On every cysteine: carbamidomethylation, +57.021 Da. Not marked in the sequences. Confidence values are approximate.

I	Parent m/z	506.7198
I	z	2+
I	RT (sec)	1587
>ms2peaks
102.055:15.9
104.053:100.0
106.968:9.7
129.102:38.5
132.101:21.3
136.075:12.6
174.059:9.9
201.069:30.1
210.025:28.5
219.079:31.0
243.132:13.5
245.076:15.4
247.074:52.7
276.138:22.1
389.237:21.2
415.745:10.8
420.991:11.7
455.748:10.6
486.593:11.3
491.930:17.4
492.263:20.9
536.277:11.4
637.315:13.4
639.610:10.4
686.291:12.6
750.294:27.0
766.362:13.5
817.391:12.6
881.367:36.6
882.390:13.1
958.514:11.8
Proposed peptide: MDETM[+15.9949]KEL
Est. probability: 99%
Modifications: oxidation on M5
Molecular formula: C40H69N9O17S2
Theoretical neutral mass: 1011.4253 Da
Mass error: -0.2 ppm
Intensity explained: 52%
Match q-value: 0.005
Organism: Homo sapiens
Assignments: imm M at 104.05; b2 at 247.07; a2 at 219.08; int M[+15.9949]K at 276.14; y1 at 132.10; y3 at 389.24; imm E at 102.06; int DE at 245.08; y6 at 766.36; y2-H2O at 243.13; y5 at 637.32; y7-CH4SO at 817.39; y4 at 536.28

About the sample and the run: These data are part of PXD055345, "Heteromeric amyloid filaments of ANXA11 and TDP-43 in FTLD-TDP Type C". The sample derives from Homo sapiens. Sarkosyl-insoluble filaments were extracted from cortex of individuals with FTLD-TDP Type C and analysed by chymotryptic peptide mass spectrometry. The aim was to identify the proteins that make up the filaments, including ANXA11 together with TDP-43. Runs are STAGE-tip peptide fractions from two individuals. Sample details: material: prefrontal cortex, sarkosyl-insoluble filament extract; clinical group: FTLD-TDP type C; extract: sarkosyl-insoluble, chymotrypsin digest; fraction: 5. The protease used was chymotrypsin. Data were collected with HCD fragmentation on Q Exactive Plus.